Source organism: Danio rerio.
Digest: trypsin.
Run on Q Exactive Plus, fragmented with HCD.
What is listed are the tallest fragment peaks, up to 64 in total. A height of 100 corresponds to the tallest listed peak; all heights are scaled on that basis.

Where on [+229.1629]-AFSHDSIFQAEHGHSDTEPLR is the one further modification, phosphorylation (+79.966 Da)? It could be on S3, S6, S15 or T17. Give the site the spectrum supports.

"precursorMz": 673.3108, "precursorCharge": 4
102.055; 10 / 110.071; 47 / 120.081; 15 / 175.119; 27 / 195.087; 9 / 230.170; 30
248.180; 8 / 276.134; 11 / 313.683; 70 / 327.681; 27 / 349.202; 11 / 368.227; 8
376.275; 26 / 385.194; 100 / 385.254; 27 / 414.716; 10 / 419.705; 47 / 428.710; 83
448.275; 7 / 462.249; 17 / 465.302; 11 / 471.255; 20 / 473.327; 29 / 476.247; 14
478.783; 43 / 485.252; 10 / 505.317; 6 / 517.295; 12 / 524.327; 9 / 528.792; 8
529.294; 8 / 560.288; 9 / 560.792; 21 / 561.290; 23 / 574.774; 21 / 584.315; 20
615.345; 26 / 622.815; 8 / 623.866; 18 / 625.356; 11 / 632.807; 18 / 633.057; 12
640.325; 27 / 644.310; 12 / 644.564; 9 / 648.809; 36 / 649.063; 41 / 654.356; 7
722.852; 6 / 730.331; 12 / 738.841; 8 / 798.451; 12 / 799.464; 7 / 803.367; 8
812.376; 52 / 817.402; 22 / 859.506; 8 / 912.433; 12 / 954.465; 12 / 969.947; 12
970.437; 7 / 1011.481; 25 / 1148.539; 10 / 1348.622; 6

It is S3, and not S6, that fits y16²⁺ at 912.433 and y17²⁺ at 969.947. Judged by y14²⁺ at 812.376, y7 at 817.402 and y9 at 1011.481, the fit is to S3 and not to S15. The site that agrees with y5 at 615.345, y14²⁺ at 812.376 and y9 at 1011.481 is S3 and not T17. [+229.1629]-AFS[+79.9663]HDSIFQAEHGHSDTEPLR, with S3 as the site.

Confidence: 0.99
Explained peaks: 175.12 = y1, 385.25 = y3, 615.35 = y5, 817.40 = y7, 954.47 = y8, 1011.48 = y9, 1148.54 = y10, 574.77 = y10²⁺, 1348.62 = y12, 738.84 = y13²⁺, 812.38 = y14²⁺, 912.43 = y16²⁺, 969.95 = y17²⁺, 448.28 = b2, 368.23 = y3-NH3, 730.33 = y13-NH3²⁺, 803.37 = y14-H2O²⁺, 517.30 = b3-H3PO4, 654.36 = b4-H3PO4, 327.68 = b4-H3PO4²⁺, 385.19 = b5-H3PO4²⁺, 428.71 = b6-H3PO4²⁺, 485.25 = b7-H3PO4²⁺, 622.82 = b9-H3PO4²⁺, 722.85 = b11-H3PO4²⁺, 648.81 = precursor-H3PO4⁴⁺, 195.09 = internal-HG, 276.13 = internal-FQ, 476.25 = internal-SIFQ, 102.06 = Imm-E, 110.07 = Imm-H, 120.08 = Imm-F, 230.17 = cleaved tag, 649.06 = precursor-H3PO4⁴⁺ iso1